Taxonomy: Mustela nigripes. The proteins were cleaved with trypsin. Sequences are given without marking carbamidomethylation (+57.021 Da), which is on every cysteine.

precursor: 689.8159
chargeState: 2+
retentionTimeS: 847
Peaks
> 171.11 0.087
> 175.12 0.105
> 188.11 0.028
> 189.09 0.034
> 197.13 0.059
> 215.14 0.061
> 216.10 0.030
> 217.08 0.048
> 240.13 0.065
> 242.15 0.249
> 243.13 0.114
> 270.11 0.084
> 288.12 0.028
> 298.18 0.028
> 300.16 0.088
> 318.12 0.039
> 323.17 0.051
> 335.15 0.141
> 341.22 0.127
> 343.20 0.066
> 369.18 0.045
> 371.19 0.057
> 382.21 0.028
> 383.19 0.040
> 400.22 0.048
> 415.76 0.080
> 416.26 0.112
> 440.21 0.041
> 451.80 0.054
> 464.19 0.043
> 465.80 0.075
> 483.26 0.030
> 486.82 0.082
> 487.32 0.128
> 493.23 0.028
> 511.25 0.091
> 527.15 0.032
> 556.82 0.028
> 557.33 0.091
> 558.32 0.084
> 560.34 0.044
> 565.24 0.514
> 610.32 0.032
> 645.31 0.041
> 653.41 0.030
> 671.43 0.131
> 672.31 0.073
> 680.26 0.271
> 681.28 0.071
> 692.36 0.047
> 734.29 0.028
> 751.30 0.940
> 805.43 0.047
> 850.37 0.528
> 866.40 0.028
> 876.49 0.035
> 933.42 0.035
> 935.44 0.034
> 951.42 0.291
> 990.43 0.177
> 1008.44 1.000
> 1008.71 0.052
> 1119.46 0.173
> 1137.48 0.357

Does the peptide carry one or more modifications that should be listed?
No modification to report.

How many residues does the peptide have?
13 residues.

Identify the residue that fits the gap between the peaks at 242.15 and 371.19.
Gap: 129.04 | Match: glutamate (E) | Residue mass: 129.04

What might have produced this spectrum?
AGLEGTVADTECR
Confidence: 0.99
Also possible: none found

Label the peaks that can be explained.
175.12: y1
335.15: y2
464.19: y3
565.24: y4
680.26: y5
751.30: y6
850.37: y7
951.42: y8
1008.44: y9
1137.48: y10
242.15: b3
371.19: b4
318.12: y2-NH3
933.42: y8-H2O
990.43: y9-H2O
1119.46: y10-H2O
511.25: b6-H2O
610.32: b7-H2O
343.20: a4
171.11: int GL
189.09: int DT-CO
215.14: int LE-CO
217.08: int DT
243.13: int LE
300.16: int GLE